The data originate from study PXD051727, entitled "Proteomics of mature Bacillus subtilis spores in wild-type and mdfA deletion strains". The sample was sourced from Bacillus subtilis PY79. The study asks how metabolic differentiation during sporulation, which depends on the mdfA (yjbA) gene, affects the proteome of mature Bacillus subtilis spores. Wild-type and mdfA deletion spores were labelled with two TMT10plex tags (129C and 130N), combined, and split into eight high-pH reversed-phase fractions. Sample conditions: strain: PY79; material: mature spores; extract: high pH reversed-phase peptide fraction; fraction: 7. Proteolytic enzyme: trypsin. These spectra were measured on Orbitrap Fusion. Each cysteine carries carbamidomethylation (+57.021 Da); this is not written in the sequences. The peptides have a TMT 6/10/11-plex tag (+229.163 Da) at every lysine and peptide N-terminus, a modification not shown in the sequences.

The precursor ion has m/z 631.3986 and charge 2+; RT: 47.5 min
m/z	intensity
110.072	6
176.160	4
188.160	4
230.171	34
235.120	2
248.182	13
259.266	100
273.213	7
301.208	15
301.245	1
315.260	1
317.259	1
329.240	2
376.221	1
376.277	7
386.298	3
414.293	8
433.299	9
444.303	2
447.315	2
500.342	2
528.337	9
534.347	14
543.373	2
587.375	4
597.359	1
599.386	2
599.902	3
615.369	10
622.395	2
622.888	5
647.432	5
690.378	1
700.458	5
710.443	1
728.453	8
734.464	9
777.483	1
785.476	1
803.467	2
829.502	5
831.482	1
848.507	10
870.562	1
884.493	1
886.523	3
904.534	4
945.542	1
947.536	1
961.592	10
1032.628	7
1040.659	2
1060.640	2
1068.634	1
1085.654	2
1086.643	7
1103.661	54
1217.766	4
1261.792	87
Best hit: ALNSLTGK, 0.99
Modified residues: only the fixed ones
Monoisotopic mass: 1260.7807 Da
Bond coverage: 7 of 7
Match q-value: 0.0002
Protein's organism: Bacillus subtilis
Precursor neutral mass: 1260.783 Da
Residues whose order the peaks leave open: none
Explained peaks: {"230.171": "whole tag", "273.213": "a1", "301.208": "b1", "376.277": "y1", "386.298": "a2", "414.293": "b2", "433.299": "y2", "500.342": "a3", "528.337": "b3", "534.347": "y3", "587.375": "a4", "597.359": "b4-H2O", "615.369": "b4", "622.395": "parent-H2O++", "622.888": "parent-NH3++", "647.432": "y4", "700.458": "a5", "710.443": "b5-H2O", "728.453": "b5", "734.464": "y5", "829.502": "b6", "831.482": "y6-NH3", "848.507": "y6", "886.523": "b7", "961.592": "y7", "1261.792": "parent"}